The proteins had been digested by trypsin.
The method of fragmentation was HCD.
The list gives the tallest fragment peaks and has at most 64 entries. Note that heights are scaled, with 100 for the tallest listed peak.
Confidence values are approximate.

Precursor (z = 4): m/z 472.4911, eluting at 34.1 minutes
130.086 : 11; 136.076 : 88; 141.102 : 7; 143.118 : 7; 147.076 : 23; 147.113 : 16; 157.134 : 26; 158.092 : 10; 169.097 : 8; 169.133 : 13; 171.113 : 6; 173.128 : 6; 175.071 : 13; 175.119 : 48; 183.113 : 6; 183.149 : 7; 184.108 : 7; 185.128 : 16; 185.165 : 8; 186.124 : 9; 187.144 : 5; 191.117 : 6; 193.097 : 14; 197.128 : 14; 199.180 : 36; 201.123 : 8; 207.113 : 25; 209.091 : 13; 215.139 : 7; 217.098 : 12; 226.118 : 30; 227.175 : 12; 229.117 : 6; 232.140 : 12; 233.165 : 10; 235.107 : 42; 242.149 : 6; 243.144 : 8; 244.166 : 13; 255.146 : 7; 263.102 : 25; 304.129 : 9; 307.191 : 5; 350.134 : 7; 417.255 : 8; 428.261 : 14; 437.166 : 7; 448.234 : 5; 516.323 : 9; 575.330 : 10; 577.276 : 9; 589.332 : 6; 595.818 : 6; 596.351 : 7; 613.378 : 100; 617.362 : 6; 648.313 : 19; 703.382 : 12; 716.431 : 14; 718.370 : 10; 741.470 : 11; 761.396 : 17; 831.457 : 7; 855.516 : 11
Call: SSFDFIDGYNKPVK[+57.0215]GR, probability 90%
Formula: C85H127N23O26 | Theoretical neutral mass: 1885.9323 Da | Precursor mass error: +1.6 ppm | Matched intensity: 41% | Bond coverage: 10 of 15 | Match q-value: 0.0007
Fragment annotation: 175.12 (y1), 232.14 (y2), 417.26 (y3), 516.32 (y4), 613.38 (y5), 307.19 (y5(2+)), 741.47 (y6), 855.52 (y7), 428.26 (y7(2+)), 595.82 (y10(2+)), 175.07 (b2), 437.17 (b4), 158.09 (y1-NH3), 596.35 (y5-NH3), 304.13 (b3-H2O), 147.08 (a2), 350.13 (internal SFD), 136.08 (Imm-Y)